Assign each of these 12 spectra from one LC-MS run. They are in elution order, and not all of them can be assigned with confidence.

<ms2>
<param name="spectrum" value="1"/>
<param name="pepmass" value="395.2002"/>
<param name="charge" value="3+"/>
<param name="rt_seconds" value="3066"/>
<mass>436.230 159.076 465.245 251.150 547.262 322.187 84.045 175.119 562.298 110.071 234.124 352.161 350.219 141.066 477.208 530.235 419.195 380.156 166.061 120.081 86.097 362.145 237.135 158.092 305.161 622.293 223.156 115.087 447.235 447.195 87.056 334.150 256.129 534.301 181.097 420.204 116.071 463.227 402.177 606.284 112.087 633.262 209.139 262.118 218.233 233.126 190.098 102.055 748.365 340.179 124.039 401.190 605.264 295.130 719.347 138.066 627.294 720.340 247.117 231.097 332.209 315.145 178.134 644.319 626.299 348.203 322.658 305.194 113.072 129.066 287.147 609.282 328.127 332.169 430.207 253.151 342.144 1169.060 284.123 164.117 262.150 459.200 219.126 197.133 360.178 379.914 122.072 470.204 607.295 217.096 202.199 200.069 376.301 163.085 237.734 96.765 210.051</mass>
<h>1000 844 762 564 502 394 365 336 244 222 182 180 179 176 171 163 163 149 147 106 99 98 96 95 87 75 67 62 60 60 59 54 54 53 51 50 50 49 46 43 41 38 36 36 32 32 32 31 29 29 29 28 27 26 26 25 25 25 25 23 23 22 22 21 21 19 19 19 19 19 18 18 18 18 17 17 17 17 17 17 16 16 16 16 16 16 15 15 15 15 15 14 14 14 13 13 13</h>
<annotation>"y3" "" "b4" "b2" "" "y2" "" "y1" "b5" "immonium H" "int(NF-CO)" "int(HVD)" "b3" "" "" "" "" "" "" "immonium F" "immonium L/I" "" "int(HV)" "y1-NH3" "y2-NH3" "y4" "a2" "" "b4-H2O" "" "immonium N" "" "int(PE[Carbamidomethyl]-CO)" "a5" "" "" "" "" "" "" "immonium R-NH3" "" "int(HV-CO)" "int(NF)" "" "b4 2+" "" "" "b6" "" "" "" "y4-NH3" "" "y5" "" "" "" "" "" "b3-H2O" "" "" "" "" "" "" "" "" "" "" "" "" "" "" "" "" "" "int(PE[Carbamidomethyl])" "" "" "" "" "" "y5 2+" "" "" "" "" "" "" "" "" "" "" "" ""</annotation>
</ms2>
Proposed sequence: LHVDPE[Carbamidomethyl]NFR, probability 0.90
Modified residues: carbamidomethylation on E6 | Elemental formula: C52H78N16O16 | Cleavages seen: 7 of 8

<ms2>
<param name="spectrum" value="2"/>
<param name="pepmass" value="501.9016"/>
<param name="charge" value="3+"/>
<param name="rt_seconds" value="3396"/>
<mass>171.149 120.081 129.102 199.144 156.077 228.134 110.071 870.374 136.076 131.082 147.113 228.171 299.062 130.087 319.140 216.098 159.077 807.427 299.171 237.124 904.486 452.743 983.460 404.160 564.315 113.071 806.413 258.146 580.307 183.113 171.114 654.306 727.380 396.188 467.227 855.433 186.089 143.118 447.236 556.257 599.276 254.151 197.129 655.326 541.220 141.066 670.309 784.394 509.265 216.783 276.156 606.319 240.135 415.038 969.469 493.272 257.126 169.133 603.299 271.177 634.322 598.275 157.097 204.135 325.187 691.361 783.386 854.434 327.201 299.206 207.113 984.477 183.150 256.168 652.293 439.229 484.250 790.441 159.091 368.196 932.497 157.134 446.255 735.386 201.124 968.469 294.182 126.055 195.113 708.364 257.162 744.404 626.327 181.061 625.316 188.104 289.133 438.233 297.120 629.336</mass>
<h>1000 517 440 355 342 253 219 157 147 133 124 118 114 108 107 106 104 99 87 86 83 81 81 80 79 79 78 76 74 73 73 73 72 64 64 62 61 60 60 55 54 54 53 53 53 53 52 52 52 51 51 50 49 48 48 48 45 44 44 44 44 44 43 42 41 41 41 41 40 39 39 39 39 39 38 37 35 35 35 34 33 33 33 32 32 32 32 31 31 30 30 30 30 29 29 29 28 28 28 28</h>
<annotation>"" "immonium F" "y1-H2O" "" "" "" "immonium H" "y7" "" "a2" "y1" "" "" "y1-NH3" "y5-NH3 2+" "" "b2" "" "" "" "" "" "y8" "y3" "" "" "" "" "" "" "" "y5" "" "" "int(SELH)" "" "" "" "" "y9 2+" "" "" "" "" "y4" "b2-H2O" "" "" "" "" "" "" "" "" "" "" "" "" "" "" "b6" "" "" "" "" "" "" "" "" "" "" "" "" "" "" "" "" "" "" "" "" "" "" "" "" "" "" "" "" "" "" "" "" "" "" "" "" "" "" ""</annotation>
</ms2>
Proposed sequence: GTFSQLSELHC[Carbamidomethyl]D[Dehydrated]K, probability 0.90
Modified residues: carbamidomethylation on C11 and dehydration on D12 | Elemental formula: C64H98N18O22S | Cleavages seen: 8 of 12

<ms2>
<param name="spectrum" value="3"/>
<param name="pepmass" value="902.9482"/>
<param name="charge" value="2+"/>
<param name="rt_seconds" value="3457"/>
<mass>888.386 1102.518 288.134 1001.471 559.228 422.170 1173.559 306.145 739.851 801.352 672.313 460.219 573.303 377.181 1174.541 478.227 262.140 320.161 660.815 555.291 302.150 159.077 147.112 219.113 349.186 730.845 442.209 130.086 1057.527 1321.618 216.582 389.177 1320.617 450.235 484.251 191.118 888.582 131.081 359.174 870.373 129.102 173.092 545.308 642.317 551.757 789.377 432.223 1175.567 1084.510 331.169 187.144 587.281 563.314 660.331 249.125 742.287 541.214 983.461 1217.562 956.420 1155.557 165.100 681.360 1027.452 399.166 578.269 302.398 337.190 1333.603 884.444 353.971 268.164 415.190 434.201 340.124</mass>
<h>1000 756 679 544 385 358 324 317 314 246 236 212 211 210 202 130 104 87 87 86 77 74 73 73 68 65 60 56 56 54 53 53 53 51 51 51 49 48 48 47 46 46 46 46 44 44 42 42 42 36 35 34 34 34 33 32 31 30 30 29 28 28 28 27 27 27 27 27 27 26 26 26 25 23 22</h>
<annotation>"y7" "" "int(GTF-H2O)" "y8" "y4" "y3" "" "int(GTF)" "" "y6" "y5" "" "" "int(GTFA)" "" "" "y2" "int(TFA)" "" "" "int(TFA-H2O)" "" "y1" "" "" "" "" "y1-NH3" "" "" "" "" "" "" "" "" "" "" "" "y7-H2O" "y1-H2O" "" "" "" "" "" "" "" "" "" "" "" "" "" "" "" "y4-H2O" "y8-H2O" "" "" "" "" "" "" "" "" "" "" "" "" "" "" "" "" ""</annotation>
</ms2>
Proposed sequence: DLKGTFAALSELHC[Carbamidomethyl]DK, probability 0.99
Modified residues: carbamidomethylation on C14 | Elemental formula: C78H125N21O26S | Cleavages seen: 8 of 15

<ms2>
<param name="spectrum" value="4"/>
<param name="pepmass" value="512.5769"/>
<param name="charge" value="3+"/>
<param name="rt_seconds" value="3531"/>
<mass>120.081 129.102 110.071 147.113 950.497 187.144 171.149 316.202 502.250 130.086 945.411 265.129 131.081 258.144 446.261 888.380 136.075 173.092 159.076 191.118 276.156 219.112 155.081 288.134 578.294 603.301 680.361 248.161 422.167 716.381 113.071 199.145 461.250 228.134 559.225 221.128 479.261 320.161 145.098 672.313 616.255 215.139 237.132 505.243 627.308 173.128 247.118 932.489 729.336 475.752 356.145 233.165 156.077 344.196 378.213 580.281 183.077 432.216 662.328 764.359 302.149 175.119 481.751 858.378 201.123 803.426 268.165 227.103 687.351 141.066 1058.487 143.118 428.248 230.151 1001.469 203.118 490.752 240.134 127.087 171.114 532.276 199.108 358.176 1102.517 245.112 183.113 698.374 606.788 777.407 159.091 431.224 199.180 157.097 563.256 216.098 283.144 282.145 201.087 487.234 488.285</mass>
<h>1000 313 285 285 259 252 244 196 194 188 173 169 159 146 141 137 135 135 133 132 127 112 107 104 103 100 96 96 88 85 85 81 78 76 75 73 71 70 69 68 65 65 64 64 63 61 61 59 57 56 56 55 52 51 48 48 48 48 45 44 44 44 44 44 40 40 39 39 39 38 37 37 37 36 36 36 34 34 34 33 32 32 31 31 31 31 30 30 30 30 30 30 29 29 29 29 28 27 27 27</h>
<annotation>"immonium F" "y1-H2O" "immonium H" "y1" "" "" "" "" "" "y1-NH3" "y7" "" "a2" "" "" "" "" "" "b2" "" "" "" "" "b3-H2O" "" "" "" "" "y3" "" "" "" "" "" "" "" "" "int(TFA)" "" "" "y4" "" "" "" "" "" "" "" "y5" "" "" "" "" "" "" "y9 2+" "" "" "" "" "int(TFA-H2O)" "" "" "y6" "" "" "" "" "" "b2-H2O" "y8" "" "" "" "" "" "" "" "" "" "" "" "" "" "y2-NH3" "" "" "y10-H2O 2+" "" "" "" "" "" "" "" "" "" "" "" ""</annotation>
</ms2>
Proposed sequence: GTFATLSELH[Carbamidomethyl]C[Carbamidomethyl]DK, probability 0.50; alternatively GTFATLSE[Carbamidomethyl]LHC[Carbamidomethyl]DK, probability 0.25
The peaks do not settle the modification site.

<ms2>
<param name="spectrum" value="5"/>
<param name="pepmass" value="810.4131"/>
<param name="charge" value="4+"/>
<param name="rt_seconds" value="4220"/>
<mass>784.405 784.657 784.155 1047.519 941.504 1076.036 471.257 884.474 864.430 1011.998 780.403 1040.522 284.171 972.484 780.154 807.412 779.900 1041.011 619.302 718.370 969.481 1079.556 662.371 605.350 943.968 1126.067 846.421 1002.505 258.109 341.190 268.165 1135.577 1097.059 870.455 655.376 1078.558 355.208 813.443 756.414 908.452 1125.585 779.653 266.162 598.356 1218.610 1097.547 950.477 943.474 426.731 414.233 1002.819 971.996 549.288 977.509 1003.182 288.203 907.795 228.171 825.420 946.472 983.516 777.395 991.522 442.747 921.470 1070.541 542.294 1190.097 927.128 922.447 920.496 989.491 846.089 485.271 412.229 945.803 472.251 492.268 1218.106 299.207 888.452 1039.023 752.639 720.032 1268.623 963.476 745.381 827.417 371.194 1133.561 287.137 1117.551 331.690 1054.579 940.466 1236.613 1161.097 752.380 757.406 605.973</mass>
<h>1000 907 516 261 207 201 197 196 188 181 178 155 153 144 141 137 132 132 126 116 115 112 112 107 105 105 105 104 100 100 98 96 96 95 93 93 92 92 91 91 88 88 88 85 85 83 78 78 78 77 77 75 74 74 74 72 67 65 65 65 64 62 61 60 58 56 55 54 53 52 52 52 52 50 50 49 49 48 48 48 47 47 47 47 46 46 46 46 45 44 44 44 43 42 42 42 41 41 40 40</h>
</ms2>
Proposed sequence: unassigned

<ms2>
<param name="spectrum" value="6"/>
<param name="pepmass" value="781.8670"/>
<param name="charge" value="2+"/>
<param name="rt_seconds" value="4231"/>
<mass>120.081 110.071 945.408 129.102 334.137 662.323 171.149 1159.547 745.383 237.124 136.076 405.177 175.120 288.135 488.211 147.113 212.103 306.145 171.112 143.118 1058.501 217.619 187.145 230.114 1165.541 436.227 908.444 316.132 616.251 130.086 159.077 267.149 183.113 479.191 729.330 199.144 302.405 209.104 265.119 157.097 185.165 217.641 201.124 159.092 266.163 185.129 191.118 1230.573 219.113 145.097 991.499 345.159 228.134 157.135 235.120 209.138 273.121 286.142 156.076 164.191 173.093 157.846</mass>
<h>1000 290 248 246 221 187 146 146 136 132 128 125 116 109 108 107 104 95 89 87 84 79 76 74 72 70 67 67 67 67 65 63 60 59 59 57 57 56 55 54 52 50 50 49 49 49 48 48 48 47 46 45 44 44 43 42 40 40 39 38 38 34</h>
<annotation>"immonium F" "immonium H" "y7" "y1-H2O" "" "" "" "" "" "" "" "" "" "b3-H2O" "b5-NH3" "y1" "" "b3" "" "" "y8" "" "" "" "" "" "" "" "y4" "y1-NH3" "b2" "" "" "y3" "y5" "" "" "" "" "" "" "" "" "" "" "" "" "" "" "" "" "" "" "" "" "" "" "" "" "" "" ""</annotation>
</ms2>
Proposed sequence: GTFAQLSELHC[Carbamidomethyl]D[Carbamidomethyl]K, probability 0.70; alternatively GTFAQLSELH[Carbamidomethyl]C[Carbamidomethyl]DK, probability 0.05
The peaks do not settle the modification site.

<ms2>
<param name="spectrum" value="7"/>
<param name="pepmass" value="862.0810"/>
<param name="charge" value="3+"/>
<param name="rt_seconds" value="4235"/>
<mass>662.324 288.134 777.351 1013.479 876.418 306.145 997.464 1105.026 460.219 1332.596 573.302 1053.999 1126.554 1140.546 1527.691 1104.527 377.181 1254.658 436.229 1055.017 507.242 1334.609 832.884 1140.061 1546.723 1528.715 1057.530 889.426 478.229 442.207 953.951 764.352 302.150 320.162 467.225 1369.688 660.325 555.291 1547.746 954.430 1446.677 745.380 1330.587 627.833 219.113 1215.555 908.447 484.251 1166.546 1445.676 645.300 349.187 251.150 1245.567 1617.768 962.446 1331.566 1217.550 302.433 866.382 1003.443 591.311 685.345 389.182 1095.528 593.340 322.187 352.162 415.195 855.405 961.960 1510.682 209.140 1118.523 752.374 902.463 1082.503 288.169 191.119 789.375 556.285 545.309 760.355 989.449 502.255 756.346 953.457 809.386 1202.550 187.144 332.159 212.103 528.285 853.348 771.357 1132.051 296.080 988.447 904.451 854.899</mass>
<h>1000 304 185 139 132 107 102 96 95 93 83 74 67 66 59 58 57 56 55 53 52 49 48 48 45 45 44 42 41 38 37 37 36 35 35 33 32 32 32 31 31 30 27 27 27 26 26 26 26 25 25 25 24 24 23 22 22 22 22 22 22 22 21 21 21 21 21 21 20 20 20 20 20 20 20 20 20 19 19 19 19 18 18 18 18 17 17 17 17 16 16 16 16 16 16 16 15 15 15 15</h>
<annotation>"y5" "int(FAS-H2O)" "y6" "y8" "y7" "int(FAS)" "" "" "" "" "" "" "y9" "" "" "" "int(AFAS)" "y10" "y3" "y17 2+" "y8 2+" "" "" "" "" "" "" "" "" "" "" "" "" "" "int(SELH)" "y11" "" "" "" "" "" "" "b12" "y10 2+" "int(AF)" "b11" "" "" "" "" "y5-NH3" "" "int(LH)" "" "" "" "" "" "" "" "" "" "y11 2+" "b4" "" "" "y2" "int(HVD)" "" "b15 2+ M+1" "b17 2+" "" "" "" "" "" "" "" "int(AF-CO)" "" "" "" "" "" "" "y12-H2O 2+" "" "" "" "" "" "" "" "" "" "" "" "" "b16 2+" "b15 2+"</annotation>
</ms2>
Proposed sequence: [Acetyl]-GAFASLSELHC[Carbamidomethyl]DKLHVDPENFR, probability 0.80

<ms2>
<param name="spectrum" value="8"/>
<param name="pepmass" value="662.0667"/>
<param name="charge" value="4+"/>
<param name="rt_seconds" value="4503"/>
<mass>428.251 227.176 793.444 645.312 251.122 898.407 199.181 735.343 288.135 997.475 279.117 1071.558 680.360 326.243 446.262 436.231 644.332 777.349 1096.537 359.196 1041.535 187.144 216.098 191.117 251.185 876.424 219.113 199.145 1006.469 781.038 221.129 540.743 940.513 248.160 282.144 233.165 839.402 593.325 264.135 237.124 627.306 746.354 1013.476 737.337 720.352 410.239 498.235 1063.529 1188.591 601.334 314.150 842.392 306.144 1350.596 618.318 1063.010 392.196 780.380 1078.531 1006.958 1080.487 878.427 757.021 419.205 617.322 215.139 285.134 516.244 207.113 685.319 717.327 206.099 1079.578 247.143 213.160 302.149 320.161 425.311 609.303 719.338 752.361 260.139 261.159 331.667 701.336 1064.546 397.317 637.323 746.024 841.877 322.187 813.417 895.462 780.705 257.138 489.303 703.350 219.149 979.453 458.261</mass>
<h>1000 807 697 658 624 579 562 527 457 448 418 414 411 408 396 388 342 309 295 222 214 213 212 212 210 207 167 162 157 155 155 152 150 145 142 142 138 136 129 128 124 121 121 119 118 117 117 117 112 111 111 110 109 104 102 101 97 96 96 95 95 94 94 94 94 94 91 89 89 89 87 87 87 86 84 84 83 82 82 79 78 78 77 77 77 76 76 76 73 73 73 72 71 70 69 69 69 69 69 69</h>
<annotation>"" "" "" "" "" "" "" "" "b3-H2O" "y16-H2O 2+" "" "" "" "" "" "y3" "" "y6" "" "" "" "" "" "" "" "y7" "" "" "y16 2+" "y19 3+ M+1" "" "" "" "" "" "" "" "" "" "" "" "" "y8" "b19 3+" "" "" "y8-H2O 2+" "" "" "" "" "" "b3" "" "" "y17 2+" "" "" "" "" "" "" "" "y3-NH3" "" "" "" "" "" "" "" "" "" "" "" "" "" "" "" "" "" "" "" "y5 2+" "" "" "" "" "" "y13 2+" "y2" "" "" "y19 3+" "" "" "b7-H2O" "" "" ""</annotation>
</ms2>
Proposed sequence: GTFSQLSELH[Oxidation]C[Carbamidomethyl]DKLHVDPENFR, probability 0.35

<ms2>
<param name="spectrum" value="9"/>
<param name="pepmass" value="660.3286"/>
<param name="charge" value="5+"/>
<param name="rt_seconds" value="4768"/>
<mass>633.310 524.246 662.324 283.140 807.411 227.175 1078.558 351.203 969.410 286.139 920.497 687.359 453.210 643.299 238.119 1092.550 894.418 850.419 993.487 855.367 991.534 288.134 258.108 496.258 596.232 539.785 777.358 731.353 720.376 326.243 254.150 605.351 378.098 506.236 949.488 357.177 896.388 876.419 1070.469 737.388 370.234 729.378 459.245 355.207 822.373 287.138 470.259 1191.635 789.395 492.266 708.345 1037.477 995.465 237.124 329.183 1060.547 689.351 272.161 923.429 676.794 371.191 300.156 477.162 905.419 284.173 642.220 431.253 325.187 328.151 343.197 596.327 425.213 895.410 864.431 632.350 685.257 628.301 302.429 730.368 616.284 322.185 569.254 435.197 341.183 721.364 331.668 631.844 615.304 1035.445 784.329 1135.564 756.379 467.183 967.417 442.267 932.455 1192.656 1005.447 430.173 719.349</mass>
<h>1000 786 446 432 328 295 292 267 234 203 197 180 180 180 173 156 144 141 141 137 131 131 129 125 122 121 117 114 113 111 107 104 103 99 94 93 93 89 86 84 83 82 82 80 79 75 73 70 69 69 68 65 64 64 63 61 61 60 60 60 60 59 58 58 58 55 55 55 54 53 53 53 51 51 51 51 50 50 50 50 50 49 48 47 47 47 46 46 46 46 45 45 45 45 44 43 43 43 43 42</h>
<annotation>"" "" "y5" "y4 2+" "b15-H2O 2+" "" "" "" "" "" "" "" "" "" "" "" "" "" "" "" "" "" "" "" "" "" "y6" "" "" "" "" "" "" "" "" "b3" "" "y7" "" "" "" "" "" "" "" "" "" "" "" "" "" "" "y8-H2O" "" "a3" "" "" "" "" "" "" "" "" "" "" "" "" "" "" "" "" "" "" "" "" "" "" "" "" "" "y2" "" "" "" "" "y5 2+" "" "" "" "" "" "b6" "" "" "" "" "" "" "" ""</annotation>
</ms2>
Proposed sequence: QLDDLK[Carbamyl]GAFASLSELHC[Carbamidomethyl]DKLHVDPENFR, probability 0.15; alternatively [Carbamyl]-QLDDLKGAFASLSELHC[Carbamidomethyl]DKLHVDPENFR, probability 0.10
The peaks do not settle the modification site.

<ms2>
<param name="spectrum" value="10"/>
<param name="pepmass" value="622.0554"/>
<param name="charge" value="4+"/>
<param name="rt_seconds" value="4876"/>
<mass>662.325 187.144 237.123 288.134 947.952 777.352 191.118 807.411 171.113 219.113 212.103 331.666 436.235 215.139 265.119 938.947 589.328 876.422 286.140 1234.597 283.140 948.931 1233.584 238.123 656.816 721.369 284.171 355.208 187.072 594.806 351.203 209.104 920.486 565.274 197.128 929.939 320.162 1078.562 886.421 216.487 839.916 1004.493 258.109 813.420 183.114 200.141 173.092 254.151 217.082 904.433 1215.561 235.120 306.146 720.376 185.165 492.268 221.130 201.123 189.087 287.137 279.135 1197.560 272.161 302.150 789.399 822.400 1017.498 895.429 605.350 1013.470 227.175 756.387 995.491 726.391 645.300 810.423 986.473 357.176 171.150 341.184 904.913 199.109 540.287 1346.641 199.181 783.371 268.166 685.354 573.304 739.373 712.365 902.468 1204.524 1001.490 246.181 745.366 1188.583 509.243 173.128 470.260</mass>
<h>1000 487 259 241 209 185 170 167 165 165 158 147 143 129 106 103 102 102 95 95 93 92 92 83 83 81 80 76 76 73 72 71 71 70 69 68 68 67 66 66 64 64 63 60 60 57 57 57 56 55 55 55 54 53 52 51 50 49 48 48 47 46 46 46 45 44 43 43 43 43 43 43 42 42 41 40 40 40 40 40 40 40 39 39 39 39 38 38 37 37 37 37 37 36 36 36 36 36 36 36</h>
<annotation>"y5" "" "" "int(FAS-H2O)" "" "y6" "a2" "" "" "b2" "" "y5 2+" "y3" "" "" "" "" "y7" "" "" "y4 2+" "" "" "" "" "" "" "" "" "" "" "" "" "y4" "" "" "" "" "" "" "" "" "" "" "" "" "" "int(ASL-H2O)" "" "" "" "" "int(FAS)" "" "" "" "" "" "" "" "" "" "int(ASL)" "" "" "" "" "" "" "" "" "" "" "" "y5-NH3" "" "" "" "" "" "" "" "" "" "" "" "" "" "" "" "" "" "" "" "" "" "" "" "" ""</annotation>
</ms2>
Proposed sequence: AFASLSELHC[Carbamidomethyl]DKLHVDPENFR, probability 0.90
Modified residues: carbamidomethylation on C10 | Elemental formula: C109H165N31O34S | Cleavages seen: 6 of 20

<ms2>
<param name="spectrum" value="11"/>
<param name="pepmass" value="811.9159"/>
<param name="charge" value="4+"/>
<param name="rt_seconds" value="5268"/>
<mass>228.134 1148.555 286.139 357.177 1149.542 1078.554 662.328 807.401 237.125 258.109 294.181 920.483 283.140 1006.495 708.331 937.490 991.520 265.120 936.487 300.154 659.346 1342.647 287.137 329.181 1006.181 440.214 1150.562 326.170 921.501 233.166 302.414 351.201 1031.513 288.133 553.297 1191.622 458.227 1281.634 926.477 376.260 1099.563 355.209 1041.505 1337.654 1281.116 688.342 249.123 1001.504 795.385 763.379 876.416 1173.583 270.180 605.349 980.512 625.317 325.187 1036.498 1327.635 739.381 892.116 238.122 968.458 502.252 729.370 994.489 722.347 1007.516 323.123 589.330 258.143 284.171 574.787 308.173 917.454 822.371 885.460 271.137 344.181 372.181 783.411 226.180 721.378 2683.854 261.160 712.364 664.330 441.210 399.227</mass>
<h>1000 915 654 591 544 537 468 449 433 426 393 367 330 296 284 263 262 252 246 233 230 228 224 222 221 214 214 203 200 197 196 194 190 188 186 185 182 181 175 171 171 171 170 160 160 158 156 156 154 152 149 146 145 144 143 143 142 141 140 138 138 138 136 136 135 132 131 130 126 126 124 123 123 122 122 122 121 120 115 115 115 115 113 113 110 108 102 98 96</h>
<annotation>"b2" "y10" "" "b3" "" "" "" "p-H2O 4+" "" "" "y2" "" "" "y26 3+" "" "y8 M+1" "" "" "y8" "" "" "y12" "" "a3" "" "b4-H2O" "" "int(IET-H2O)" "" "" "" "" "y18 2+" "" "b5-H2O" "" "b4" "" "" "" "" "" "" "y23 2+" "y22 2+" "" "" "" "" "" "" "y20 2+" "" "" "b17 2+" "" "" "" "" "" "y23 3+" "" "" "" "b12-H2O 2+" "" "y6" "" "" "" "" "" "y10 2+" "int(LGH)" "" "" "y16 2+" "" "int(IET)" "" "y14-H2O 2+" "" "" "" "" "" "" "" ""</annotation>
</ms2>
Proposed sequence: NIETIINTFHQ[Deamidated]YSVKLGHPDTLNQGEFK, probability 0.75; alternatively NIETIIN[Deamidated]TFHQYSVKLGHPDTLNQGEFK, probability 0.15; alternatively NIETIINTFHQYSVKLGHPDTLNQGEFK at M+1, probability 0.05

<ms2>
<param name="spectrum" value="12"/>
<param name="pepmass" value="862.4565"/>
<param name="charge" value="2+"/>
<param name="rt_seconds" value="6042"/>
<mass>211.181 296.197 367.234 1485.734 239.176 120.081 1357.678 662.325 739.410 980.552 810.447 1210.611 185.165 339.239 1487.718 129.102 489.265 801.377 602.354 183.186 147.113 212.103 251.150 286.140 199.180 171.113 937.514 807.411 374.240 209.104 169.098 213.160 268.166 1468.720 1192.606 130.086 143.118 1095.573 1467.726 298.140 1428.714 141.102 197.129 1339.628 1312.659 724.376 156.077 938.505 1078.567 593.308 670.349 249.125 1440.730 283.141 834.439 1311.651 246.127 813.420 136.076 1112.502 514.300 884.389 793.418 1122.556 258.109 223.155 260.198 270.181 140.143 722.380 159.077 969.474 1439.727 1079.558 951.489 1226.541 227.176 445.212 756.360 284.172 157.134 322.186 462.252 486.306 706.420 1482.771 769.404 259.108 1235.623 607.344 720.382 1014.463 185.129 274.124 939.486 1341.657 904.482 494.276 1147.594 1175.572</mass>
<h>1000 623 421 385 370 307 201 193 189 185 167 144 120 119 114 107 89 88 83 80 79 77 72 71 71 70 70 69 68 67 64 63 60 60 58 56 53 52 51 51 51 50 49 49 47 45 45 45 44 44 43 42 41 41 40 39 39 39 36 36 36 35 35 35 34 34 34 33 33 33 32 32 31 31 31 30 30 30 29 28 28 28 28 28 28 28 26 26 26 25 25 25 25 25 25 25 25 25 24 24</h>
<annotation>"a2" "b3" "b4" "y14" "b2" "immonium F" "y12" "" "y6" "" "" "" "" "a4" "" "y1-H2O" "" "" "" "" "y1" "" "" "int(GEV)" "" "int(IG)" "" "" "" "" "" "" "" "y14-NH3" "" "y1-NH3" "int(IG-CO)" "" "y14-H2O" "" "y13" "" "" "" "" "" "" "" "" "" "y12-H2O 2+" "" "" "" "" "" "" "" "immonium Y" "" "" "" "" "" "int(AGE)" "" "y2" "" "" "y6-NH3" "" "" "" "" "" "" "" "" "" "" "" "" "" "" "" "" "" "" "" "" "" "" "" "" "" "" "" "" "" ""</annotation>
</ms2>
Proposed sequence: [Delta:H(2)C(2)]-VIGAGEFGEVYKGMLK, probability 0.40

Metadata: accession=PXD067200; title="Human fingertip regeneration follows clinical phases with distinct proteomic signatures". The sample originates from Homo sapiens. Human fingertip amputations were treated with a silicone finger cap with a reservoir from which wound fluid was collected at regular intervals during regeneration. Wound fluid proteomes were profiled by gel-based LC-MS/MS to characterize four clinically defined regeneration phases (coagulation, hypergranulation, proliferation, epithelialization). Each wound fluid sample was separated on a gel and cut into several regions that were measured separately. Experimental condition: material: wound fluid; clinical group: fingertip amputation wound; treatment: silicone finger cap. The digestion used trypsin. The spectra were recorded on Q Exactive HF.